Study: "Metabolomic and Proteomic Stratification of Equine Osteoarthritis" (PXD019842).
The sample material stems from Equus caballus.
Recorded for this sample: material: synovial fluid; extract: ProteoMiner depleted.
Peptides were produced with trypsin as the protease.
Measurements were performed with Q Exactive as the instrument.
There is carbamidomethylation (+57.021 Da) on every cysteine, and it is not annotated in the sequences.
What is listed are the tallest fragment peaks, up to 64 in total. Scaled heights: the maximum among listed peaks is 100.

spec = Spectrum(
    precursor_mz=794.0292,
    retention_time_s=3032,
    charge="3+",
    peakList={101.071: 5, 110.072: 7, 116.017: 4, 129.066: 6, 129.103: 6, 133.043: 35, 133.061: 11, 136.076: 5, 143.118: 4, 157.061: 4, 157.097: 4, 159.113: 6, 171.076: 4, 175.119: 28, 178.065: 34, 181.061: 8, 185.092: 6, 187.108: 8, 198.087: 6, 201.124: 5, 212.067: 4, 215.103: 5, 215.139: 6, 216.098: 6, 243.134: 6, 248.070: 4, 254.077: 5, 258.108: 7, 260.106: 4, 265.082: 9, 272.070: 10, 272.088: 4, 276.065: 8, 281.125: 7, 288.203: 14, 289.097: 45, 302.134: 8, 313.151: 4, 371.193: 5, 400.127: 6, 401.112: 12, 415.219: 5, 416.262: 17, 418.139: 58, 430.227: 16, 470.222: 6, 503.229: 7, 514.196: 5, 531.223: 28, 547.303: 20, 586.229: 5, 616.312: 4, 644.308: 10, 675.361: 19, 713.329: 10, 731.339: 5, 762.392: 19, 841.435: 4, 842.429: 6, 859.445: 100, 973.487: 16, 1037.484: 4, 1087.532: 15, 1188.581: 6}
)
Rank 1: CQEILSVDCSTNNPSQMQLR [almost certain]
Molecular formula: C94H158N30O36S3
Calculated monoisotopic mass: 2379.0617 Da
Precursor error: +1.7 ppm
Share of listed intensity explained: 82%
Bond coverage: 15 of 19
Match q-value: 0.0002
From protein: Clusterin (CLU, Q29482)
Position in protein: 305-324
Observed mass: 2379.066 Da
Residues whose order the peaks leave open: C1-Q2, V7-S10
Matched peaks:
- 101.071: Imm-Q
- 133.043: a1
- 157.097: internal PS-CO
- 159.113: internal SV-CO
- 175.119: y1
- 185.092: internal PS
- 187.108: internal SV
- 198.087: internal TN-H2O
- 201.124: internal LS
- 215.103: internal VD
- 215.139: internal EI-CO
- 216.098: internal TN
- 243.134: internal EI
- 248.070: internal CS
- 258.108: internal QE
- 260.106: internal QM
- 272.070: b2-NH3
- 276.065: internal DC
- 288.203: y2
- 289.097: b2
- 302.134: internal SVD
- 313.151: internal PSQ
- 371.193: internal QEI
- 400.127: b3-H2O
- 401.112: b3-NH3
- 415.219: internal LSVD
- 416.262: y3
- 418.139: b3
- 430.227: y7++
- 503.229: a4
- 514.196: b4-NH3
- 531.223: b4
- 547.303: y4
- 616.312: a5
- 644.308: b5
- 675.361: y5
- 713.329: b6-H2O
- 731.339: b6
- 762.392: y6
- 841.435: y7-H2O
- 859.445: y7
- 973.487: y8
- 1037.484: y18-H2O++
- 1087.532: y9
- 1188.581: y10